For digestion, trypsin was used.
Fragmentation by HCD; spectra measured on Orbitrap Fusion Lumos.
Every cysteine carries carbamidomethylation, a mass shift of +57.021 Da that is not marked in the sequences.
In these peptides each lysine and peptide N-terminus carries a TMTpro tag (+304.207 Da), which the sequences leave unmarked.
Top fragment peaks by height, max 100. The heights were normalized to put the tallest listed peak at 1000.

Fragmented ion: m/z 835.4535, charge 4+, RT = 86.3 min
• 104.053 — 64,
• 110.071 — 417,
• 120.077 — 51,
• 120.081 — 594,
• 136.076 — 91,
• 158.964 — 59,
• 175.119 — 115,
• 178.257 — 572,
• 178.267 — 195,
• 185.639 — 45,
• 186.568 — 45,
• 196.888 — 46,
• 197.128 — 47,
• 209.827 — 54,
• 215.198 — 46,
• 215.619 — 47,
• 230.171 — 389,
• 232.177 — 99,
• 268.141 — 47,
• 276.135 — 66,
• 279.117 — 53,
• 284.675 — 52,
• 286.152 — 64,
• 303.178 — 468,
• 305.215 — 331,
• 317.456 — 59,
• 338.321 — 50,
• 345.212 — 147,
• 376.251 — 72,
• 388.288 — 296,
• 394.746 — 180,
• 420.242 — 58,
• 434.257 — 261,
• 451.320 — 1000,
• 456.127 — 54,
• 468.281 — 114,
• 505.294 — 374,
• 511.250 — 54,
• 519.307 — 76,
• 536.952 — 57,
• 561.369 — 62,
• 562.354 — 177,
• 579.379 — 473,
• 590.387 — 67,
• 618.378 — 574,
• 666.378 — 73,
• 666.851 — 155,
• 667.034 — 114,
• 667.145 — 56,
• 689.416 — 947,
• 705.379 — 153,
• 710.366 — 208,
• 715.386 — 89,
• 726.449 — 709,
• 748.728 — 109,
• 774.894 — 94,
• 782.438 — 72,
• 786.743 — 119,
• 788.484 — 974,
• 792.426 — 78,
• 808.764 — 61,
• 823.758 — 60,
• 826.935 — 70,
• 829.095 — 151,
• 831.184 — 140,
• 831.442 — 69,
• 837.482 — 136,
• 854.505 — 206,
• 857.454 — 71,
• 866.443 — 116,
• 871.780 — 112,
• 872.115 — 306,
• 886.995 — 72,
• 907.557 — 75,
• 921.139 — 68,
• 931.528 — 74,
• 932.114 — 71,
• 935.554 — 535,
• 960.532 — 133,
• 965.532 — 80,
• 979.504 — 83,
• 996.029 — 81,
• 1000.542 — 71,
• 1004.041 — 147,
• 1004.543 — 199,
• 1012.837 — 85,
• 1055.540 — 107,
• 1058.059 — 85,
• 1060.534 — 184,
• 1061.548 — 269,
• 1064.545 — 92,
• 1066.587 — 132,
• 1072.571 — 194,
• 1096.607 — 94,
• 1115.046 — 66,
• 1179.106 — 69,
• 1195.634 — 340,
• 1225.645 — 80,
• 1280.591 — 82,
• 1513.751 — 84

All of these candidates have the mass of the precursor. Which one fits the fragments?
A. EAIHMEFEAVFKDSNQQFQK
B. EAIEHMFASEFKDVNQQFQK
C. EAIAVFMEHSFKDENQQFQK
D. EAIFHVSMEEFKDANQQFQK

Selected: C, EAIAVFMEHSFKDENQQFQK. b and y ions matched: 11 for A, 12 for B, 26 for C and 13 for D.

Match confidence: strong, 90%
Interpreted peaks:
y1 451.320
y2 579.379
y3 726.449
y4 854.505
y6 1096.607
y7 1225.645
y9++ 886.995
y10++ 960.532
y11++ 1004.041
y12++ 1072.571
y12+++ 715.386
b1 434.257
b2 505.294
b3 618.378
b4 689.416
b5 788.484
b6 935.554
b7 1066.587
b8 1195.634
b9++ 666.851
b10++ 710.366
b12+++ 667.034
b13+++ 705.379
b15++ 1179.106
b16+++ 829.095
b17+++ 871.780
y2-H2O 561.369
y2-NH3 562.354
y4-NH3 837.482
y5-NH3 965.532
b11-H2O++ 774.894
a3 590.387
a6 907.557
p-NH3++++ 831.184
internal QF 276.135
internal FM 279.117
internal SFKD 782.438
imm(M) 104.053
imm(H) 110.071
imm(F) 120.081
intact tag 305.215
p-NH3++++ isotope 831.442
b17+++ isotope 872.115
y11++ isotope 1004.543